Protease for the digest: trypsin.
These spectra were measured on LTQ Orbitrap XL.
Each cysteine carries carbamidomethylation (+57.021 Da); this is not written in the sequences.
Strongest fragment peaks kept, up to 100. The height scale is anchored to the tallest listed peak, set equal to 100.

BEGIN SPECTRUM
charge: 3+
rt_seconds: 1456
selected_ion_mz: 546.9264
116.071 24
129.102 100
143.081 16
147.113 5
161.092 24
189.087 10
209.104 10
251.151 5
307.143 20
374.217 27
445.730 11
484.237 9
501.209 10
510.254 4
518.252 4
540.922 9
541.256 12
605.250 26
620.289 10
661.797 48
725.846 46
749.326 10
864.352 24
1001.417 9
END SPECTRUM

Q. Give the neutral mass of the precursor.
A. 1637.757 Da, from (m/z − 1.00728) × 3.

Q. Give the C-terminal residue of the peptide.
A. Lysine, symbol K.

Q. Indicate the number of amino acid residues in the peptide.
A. 14 amino acid residues.

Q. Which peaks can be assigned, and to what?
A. y1-18 = 129.10, y1 = 147.11, a2 = 161.09, b2 = 189.09, int(HA) = 209.10, int(LH) = 251.15, y2 = 307.14, b8^2+ = 445.73, y12^3+ = 484.24, y8^2+ = 501.21, b9^2+ = 510.25, parent-18^3+ = 540.92, parent-17^3+ = 541.26, y10^2+ = 605.25, y5 = 620.29, y11^2+ = 661.80, y12^2+ = 725.85, y6 = 749.33, y7 = 864.35, y8 = 1001.42

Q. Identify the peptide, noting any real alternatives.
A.
  STKLHAHDEANQCK (prob. 0.99)